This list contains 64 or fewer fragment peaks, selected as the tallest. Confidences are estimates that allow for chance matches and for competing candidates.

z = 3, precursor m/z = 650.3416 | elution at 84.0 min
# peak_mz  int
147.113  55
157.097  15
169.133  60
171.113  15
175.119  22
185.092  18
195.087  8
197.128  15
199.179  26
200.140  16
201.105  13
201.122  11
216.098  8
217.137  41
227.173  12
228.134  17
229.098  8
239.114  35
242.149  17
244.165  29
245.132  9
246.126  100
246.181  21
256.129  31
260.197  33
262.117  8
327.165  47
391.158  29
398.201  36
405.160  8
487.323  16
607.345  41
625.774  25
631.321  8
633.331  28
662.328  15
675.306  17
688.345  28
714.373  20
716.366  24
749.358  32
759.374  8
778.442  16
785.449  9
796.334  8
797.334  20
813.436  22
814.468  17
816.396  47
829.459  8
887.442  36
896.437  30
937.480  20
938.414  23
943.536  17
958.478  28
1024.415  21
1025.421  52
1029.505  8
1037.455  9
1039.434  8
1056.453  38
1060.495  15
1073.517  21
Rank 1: VGLTHTMEHEDVIQIVK (0.90)
PTMs: none | Elemental formula: C85H141N23O27S | Theoretical neutral mass: 1948.0088 Da | Error: -3.0 ppm | Bond coverage: 7 of 16 | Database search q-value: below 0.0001 | Protein match: Developmentally-regulated GTP-binding protein 2 (DRG2, P55039) | Protein's organism: Homo sapiens | Measured neutral mass: 1948.003 Da | Order not fixed by the main ion series: V1-G2, L3-H9, E10-D11, Q14-I15
Fragment assignments:
147.113	y1
157.097	b2
244.165	y4 2+
246.181	y2
487.323	y4
625.774	b11 2+
662.328	y11-NH3 2+
675.306	b12 2+
943.536	y8

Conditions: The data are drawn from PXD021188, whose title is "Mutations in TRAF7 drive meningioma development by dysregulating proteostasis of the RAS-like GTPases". The sample comes from Homo sapiens. The study asks how loss of the E3 ubiquitin ligase TRAF7, mutated in meningioma, rewires the proteome of primary meningeal cells. These shotgun proteome runs likely compare TRAF7 knockdown (shTRAF7) with GFP control knockdown (shGFP), in triplicate. Protease: trypsin. Mass spectrometer used: Q Exactive HF.